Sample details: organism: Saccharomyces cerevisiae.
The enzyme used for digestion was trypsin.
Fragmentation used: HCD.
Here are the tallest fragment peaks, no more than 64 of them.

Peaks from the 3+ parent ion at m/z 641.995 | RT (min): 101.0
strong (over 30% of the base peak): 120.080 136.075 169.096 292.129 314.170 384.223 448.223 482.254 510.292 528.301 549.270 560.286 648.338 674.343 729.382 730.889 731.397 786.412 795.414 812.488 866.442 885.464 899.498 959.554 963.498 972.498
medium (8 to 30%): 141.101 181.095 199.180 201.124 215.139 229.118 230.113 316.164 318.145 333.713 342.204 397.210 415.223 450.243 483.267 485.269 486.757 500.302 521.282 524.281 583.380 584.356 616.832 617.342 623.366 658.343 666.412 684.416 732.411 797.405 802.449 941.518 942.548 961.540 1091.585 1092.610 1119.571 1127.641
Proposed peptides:
- ATYQLDLFSGVAHGFAAR (very strong, 99%)
PTMs: none
Molecular formula: C88H130N24O25
Share of listed intensity explained: 32%
Bonds covered: 9 of 17
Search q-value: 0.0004
Ion assignments: 120.080 Imm-F, 136.075 Imm-Y, 292.129 internal-FSG, 318.145 b3-H2O, 342.204 internal-LDL, 486.757 y10^2, 521.282 y5, 560.286 y11^2, 616.832 y12^2, 658.343 y6, 674.343 y13^2, 729.382 y7, 730.889 y14^2, 731.397 y14^2 13C, 786.412 y15-NH3^2, 866.442 b17-H2O^2, 885.464 y9, 972.498 y10, 1119.571 y11